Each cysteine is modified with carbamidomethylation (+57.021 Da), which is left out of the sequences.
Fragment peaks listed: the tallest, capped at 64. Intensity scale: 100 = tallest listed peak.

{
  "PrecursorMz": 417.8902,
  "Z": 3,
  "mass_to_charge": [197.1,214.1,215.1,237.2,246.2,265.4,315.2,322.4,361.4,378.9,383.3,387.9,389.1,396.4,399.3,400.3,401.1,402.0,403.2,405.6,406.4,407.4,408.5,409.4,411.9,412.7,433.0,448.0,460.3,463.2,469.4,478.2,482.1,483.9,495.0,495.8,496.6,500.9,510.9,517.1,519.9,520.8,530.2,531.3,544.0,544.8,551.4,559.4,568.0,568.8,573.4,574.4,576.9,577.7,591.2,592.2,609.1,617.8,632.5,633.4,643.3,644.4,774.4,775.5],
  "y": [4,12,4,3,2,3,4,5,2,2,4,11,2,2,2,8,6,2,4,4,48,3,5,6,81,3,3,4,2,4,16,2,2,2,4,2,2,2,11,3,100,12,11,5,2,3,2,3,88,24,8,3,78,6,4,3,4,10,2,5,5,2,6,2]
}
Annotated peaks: {"246.2": "y2 +VK", "383.3": "y3 +H", "530.2": "y4 +F", "643.3": "y5 +L", "774.4": "y6 +M", "387.9": "y6 2+", "469.4": "y7 2+ +Y", "519.9": "y8 2+ +T", "576.9": "y9 2+ +N", "214.1": "b2 +VN", "315.2": "b3 +T", "478.2": "b4 +Y", "609.1": "b5 +M", "510.9": "y8-H2O 2+", "411.9": "precursor-H2O 3+", "531.3": "y4 13C", "644.4": "y5 13C", "775.5": "y6 13C"}
First choice: VNTYMLFHVK (high, 99%)
Mods: none
Elemental formula: C59H90N14O14S
Monoisotopic mass: 1250.6482 Da
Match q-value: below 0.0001
Precursor neutral mass: 1250.649 Da
Stretches of unproven order: V9-K10

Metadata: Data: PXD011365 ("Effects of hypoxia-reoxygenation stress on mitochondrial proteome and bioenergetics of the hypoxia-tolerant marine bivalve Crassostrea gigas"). The sample analysed here came from Magallana gigas. Proteolysis: trypsin. The fragment scans are low resolution (about ±0.5 m/z).